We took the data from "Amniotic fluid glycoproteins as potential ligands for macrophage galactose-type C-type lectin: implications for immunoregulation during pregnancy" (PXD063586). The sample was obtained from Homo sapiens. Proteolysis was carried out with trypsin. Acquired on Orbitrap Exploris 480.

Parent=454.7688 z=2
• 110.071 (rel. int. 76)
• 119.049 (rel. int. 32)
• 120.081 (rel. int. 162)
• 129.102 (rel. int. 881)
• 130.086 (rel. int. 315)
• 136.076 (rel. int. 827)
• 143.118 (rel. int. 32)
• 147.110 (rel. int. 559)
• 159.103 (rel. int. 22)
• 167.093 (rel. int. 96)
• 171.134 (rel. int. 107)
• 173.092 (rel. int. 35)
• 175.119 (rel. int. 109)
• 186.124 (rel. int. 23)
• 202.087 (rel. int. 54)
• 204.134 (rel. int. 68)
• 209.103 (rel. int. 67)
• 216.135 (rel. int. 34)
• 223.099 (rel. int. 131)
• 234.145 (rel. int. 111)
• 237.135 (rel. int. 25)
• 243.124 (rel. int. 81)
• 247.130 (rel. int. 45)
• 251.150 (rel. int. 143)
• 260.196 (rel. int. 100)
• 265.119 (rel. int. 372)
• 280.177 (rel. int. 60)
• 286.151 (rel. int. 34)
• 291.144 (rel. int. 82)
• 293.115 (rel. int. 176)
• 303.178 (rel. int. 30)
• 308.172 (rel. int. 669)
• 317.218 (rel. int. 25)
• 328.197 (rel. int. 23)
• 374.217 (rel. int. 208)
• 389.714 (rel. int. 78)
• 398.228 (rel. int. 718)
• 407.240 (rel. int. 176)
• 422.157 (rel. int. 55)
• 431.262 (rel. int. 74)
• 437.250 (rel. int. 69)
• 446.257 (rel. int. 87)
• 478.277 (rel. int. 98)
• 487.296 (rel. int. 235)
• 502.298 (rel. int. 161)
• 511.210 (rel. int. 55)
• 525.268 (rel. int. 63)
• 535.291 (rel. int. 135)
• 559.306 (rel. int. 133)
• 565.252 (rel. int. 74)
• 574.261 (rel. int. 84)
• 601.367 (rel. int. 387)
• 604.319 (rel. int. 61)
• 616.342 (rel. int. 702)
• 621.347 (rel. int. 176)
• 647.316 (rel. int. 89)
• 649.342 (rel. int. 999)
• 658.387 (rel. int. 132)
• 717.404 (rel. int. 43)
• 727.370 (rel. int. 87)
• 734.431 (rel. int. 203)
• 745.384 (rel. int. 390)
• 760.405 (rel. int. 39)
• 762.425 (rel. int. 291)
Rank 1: LH(+57.02)VAGNLK
Confidence in the match: 75%
Precursor neutral mass: 907.523 Da
Assignments: 110.071 [immonium H] | 129.102 [y1-H2O] | 130.086 [y1-NH3] | 216.135 [y4²⁺] | 260.196 [y2] | 280.177 [a2] | 308.172 [b2] | 389.714 [y7-NH3²⁺] | 398.228 [y7²⁺] | 407.240 [b3] | 431.262 [y4] | 446.257 [precursor-NH3²⁺] | 478.277 [b4] | 502.298 [y5] | 601.367 [y6] | 621.347 [a6] | 649.342 [b6] | 734.431 [a7] | 762.425 [b7]